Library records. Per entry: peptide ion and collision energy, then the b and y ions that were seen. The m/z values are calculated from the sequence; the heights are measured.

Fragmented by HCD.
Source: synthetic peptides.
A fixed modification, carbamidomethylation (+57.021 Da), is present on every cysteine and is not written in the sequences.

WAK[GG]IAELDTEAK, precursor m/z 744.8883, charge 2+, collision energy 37
147.11 3200 [y(1)]
218.15 4699 [y(2)]
258.12 1200 [b(2)]
347.19 2099 [y(3)]
448.24 4599 [y(4)]
500.26 7201 [b(3)]
563.27 3300 [y(5)]
613.35 1200 [b(4)]
676.35 3401 [y(6)]
805.39 3401 [y(7)]
876.43 9999 [y(8)]
989.51 6601 [y(9)]

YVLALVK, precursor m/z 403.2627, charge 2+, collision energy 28
147.11 700 [y(1)]
246.18 1300 [y(2)]
263.14 2199 [b(2)]
359.27 800 [y(3)]
376.22 200 [b(3)]
430.30 1500 [y(4)]
447.26 200 [b(4)]
543.39 9999 [y(5)]
642.45 2400 [y(6)]

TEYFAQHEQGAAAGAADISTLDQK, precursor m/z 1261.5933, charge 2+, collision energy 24
275.17 9999 [y(2)]
390.20 2600 [y(3)]
394.16 900 [b(3)]
503.28 1400 [y(4)]
604.33 1800 [y(5)]
691.36 5000 [y(6)]
804.45 3899 [y(7)]
877.38 1500 [b(7)]
919.47 800 [y(8)]
1006.43 1999 [b(8)]
1061.55 900 [y(10)]
1118.57 2800 [y(11)]
1134.49 2099 [b(9)]
1189.61 1300 [y(12)]
1260.64 1300 [y(13)]
1333.58 1400 [b(12)]
1388.70 1600 [y(15)]
1404.62 1500 [b(13)]
1532.68 700 [b(15)]
1603.71 700 [b(16)]
1718.74 1200 [b(17)]
1782.86 800 [y(18)]

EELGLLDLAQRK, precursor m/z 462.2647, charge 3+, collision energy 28
259.09 500 [b(2)]
308.20 600 [y(5)++]
365.71 700 [y(6)++]
422.26 3200 [y(7)++]
431.27 300 [y(3)]
478.80 1600 [y(8)++]
502.31 900 [y(4)]
507.31 9999 [y(9)++]
563.85 3501 [y(10)++]
615.39 600 [y(5)]
628.37 200 [y(11)++]
730.42 800 [y(6)]
843.50 300 [y(7)]

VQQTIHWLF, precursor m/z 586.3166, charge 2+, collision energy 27
166.09 3899 [y(1)]
228.13 9999 [b(2)]
279.17 1600 [y(2)]
354.20 500 [b(6)++]
356.19 1100 [b(3)]
447.24 3601 [b(7)++]
457.24 400 [b(4)]
465.25 500 [y(3)]
472.75 400 [y(7)++]
503.78 1300 [b(8)++]
536.78 1500 [y(8)++]
570.32 300 [b(5)]
602.31 3100 [y(4)]
707.38 2800 [b(6)]
715.39 900 [y(5)]
816.44 2700 [y(6)]
893.46 2600 [b(7)]
944.50 9501 [y(7)]
1006.55 2099 [b(8)]
1072.56 800 [y(8)]

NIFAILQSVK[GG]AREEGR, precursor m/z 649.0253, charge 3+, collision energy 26
228.13 1999 [b(2)]
232.14 100 [y(2)]
375.20 800 [b(3)]
446.24 800 [b(4)]
480.25 100 [y(7)++]
529.79 200 [y(8)++]
559.32 400 [b(5)]
573.30 1600 [y(9)++]
637.33 1600 [y(10)++]
672.41 100 [b(6)]
693.88 3000 [y(11)++]
750.42 2300 [y(12)++]
785.94 3501 [y(13)++]
859.47 9999 [y(14)++]

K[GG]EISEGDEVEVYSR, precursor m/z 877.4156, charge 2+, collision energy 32
175.12 500 [y(1)]
262.15 700 [y(2)]
372.19 2600 [b(2)]
425.21 1800 [y(3)]
485.27 3701 [b(3)]
524.28 1600 [y(4)]
572.30 500 [b(4)]
653.33 1400 [y(5)]
701.35 400 [b(5)]
752.39 1200 [y(6)]
881.44 2400 [y(7)]
996.46 800 [y(8)]
1053.48 6298 [y(9)]
1182.53 3300 [y(10)]
1269.56 9999 [y(11)]
1382.64 7499 [y(12)]
1511.69 1800 [y(13)]

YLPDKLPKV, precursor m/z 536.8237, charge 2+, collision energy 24
277.15 3601 [b(2)]
343.23 500 [y(3)]
398.75 9999 [y(7)++]
455.29 500 [y(8)++]
456.32 100 [y(4)]
584.41 300 [y(5)]
699.44 100 [y(6)]
730.41 200 [b(6)]
796.49 8598 [y(7)]

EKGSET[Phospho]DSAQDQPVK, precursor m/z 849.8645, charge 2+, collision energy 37
147.11 3899 [y(1)]
246.18 1300 [y(2)]
258.14 700 [b(2)]
315.17 1300 [b(3)]
343.23 9999 [y(3)]
471.29 2300 [y(4)]
531.24 700 [b(5)]
586.32 1700 [y(5)]
714.38 1200 [y(6)]
785.42 1899 [y(7)]
872.45 4299 [y(8)]
987.47 3200 [y(9)]
1113.41 600 [b(10)]
1441.58 600 [y(13)]

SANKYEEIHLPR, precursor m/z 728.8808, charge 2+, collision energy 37
159.08 2300 [b(2)]
175.12 2500 [y(1)]
272.17 6601 [y(2)]
273.12 1100 [b(3)]
385.26 2800 [y(3)]
401.21 400 [b(4)]
522.31 4099 [y(4)]
564.28 1400 [b(5)]
592.82 600 [y(9)++]
635.40 4199 [y(5)]
693.32 300 [b(6)]
764.44 3798 [y(6)]
893.48 7699 [y(7)]
1056.55 9999 [y(8)]
1072.51 300 [b(9)]
1184.64 1500 [y(9)]
1298.69 500 [y(10)]

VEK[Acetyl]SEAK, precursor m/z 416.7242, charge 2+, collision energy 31
147.11 8998 [y(1)]
218.15 5800 [y(2)]
229.12 1300 [b(2)]
347.19 700 [y(3)]
434.22 4299 [y(4)]
604.33 9999 [y(5)]
733.37 8998 [y(6)]